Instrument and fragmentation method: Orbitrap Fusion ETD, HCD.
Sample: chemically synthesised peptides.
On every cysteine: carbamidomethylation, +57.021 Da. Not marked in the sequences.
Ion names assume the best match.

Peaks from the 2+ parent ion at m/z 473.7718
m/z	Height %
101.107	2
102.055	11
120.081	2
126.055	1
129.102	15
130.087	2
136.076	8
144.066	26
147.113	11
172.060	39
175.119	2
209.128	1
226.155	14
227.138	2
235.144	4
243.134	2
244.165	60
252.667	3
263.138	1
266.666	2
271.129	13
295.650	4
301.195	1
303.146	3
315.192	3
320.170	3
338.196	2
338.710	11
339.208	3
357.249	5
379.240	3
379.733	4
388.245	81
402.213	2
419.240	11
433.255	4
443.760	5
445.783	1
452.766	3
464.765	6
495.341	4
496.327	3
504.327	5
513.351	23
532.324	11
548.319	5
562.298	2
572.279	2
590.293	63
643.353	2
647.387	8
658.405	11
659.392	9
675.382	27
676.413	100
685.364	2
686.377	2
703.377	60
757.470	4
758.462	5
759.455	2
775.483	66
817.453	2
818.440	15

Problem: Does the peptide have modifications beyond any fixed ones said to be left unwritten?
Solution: Yes, list acetylation on the N-terminus.

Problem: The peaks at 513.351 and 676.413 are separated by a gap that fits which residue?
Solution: A difference of 163.062 is observed; it matches tyrosine (Y), residue mass 163.063.

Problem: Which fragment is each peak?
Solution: 147.113 [y1 +K], 244.165 [y2 +P], 357.249 [y3 +I], 513.351 [y4 +R], 676.413 [y5 +Y], 338.710 [y5^2], 775.483 [y6 +V], 388.245 [y6^2], 172.060 [b1 +[+42.0106]-E], 271.129 [b2 +V], 590.293 [b4 +YR], 295.650 [b4^2], 703.377 [b5 +I], 129.102 [y1-H2O], 130.087 [y1-NH3], 226.155 [y2-H2O], 227.138 [y2-NH3], 495.341 [y4-H2O], 496.327 [y4-NH3], 659.392 [y5-NH3], 758.462 [y6-NH3], 379.733 [y6-NH3^2], 572.279 [b4-H2O], 685.364 [b5-H2O], 144.066 [a1], 243.134 [a2], 562.298 [a4], 675.382 [a5], 464.765 [precursor-H2O^2], 235.144 [internal-VY-CO], 263.138 [internal-VY], 320.170 [internal-YR], 419.240 [internal-VYR], 433.255 [internal-YRI], 532.324 [internal-VYRI], 101.107 [Imm-K], 102.055 [Imm-E], 136.076 [Imm-Y]

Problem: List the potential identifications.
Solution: [+42.0106]-EVYRIPK (prob. 90%)

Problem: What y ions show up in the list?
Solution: y1, y2, y3, y4, y5 and y6.

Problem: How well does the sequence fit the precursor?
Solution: Against the calculated m/z of 473.7715, the error is +0.7 ppm.

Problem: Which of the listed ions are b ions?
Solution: b1, b2, b4 and b5.